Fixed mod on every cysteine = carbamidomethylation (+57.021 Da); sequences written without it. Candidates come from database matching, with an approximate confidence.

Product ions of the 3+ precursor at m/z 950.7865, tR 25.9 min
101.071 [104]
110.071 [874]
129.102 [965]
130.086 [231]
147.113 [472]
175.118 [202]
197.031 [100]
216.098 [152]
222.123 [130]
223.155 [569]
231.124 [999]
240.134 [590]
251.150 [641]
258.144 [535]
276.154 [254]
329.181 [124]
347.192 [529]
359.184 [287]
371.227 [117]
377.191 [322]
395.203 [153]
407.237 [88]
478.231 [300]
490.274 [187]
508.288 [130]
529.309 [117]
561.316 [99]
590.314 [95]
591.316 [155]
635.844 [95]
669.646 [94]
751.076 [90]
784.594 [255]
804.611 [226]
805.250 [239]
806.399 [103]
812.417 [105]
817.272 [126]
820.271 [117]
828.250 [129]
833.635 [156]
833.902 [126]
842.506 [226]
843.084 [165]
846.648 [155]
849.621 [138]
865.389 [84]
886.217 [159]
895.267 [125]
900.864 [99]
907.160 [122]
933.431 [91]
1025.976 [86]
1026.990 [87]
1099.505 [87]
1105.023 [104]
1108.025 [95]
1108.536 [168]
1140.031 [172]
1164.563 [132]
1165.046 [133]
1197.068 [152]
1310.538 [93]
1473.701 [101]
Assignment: EKHLAAENRLTEM[Oxidation]ETM[Oxidation]QSQLMAEK
Posterior probability: 0.90
Mods: oxidation on M13 and oxidation on M16 | Elemental formula: C116H196N34O43S3 | Monoisotopic mass: 2849.3358 Da | Mass error: +0.7 ppm | Explained intensity: 43% | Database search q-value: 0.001 | Taxon: Mus musculus | Order not fixed by the main ion series: E1-K2, A5-Q17, S18-Q19
Labelled peaks:
101.071 [104] (immonium Q)
110.071 [874] (immonium H)
129.102 [965] (y(1)-18)
130.086 [231] (y(1)-17)
147.113 [472] (y(1))
175.118 [202] (?)
197.031 [100] (?)
216.098 [152] (?)
222.123 [130] (?)
223.155 [569] (?)
231.124 [999] (?)
240.134 [590] (b(2)-18)
251.150 [641] (?)
258.144 [535] (b(2))
276.154 [254] (y(2))
329.181 [124] (y(3)-18)
347.192 [529] (y(3))
359.184 [287] (?)
371.227 [117] (?)
377.191 [322] (b(3)-18)
395.203 [153] (b(3))
407.237 [88] (?)
478.231 [300] (y(4))
490.274 [187] (b(4)-18)
508.288 [130] (b(4))
529.309 [117] (?)
561.316 [99] (b(5)-18)
590.314 [95] (?)
591.316 [155] (y(5))
635.844 [95] (?)
669.646 [94] (?)
751.076 [90] (?)
784.594 [255] (?)
804.611 [226] (?)
805.250 [239] (?)
806.399 [103] (y(7))
812.417 [105] (?)
817.272 [126] (?)
820.271 [117] (?)
828.250 [129] (?)
833.635 [156] (?)
833.902 [126] (?)
842.506 [226] (?)
843.084 [165] (?)
846.648 [155] (?)
849.621 [138] (?)
865.389 [84] (?)
886.217 [159] (?)
895.267 [125] (?)
900.864 [99] (?)
907.160 [122] (?)
933.431 [91] (?)
1025.976 [86] (?)
1026.990 [87] (?)
1099.505 [87] (?)
1105.023 [104] (?)
1108.025 [95] (?)
1108.536 [168] (?)
1140.031 [172] (?)
1164.563 [132] (?)
1165.046 [133] (?)
1197.068 [152] (?)
1310.538 [93] (?)
1473.701 [101] (?)

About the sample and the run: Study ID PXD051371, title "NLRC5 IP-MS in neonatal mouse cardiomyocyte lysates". The sample comes from Mus musculus. Enzyme used for proteolysis: trypsin. Recorded with HCD fragmentation (instrument: Q Exactive HF).